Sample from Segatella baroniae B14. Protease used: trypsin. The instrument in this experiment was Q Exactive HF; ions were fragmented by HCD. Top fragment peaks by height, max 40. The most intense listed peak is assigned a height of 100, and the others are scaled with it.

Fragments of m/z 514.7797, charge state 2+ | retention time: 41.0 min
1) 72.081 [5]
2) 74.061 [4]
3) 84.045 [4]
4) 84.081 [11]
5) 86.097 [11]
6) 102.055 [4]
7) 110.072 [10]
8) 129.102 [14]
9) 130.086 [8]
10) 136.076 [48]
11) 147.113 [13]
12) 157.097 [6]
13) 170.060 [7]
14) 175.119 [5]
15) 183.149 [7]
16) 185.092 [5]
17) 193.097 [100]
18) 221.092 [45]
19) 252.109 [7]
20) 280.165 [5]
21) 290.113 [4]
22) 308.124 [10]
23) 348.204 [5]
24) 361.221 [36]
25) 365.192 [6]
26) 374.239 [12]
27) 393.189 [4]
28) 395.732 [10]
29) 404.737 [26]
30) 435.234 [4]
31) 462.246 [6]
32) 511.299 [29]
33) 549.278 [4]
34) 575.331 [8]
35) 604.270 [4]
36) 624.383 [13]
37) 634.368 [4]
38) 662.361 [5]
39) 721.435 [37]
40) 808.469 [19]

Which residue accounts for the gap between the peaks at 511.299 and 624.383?
The gap comes to 113.084. The residue that fits is leucine or isoleucine (L/I), residue mass 113.084.

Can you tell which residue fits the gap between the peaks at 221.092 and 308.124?
The spacing comes out at 87.032. That corresponds to serine (S), residue mass 87.032.

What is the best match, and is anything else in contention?
1. GYSPLHNLK (confident, 99%)

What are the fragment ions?
84.081: immonium K-NH3 | 86.097: immonium L/I | 110.072: immonium H | 129.102: y(1)-H2O | 130.086: y(1)-NH3 | 136.076: immonium Y | 147.113: y(1) | 157.097: int SP-CO | 185.092: int SP | 193.097: a(2) | 221.092: b(2) | 252.109: int HN | 290.113: b(3)-H2O | 308.124: b(3) | 348.204: int PLH | 361.221: y(6) 2+ | 365.192: int LHN | 374.239: y(3) | 395.732: y(7)-H2O 2+ | 404.737: y(7) 2+ | 435.234: int SPLH | 462.246: int PLHN | 511.299: y(4) | 575.331: int PLHNL | 624.383: y(5) | 721.435: y(6) | 808.469: y(7)

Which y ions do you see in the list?
y1, y3, y4, y5, y6 and y7.

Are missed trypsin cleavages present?
None were missed.

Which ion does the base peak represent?
The ion observed at m/z 193.097 is a(2). It represents the first 2 residues (GY), charge 1+, minus CO.